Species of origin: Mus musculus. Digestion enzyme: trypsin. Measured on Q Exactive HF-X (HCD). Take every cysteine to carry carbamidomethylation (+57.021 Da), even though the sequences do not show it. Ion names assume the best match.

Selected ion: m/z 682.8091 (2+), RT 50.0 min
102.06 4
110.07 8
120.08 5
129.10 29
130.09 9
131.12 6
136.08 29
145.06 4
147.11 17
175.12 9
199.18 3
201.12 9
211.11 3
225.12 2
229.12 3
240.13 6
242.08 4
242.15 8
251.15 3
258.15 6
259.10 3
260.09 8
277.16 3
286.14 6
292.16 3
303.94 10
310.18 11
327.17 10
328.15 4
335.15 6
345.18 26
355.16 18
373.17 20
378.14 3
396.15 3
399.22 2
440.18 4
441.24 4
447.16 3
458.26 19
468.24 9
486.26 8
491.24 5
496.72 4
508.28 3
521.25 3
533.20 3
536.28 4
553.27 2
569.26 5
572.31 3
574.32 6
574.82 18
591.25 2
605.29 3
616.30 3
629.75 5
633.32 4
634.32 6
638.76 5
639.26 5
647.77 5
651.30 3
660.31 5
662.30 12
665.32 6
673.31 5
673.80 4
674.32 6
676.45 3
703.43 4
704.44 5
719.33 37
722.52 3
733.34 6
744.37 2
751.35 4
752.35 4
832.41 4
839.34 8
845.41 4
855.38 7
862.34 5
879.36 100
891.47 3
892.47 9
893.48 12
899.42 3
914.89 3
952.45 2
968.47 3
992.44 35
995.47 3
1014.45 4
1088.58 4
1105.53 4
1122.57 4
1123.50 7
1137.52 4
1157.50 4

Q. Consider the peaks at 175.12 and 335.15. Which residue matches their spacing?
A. Gap: 160.03 | Match: cysteine (C) with carbamidomethylation | Residue mass: 160.03

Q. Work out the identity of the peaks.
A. y1 (175.12) | y2 (335.15) | y4 (491.24) | y5 (605.29) | y6 (662.30) | y7 (719.33) | y8 (879.36) | y8++ (440.18) | y9 (992.44) | y9++ (496.72) | y10 (1105.53) | b3 (260.09) | b4 (373.17) | b5 (486.26) | y8-NH3 (862.34) | b3-H2O (242.08) | b4-H2O (355.16) | b5-H2O (468.24) | a4 (345.18) | a5 (458.26) | prec-H2O++ (673.80) | int. N[+0.9840]GL (286.14) | int. N[+0.9840]GLI (399.22)

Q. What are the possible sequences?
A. SN[+0.9840]GLICGGNGVCR (confidence 0.98)

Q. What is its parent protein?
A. Integrin beta-1 (Itgb1, P09055), residues 563 to 575.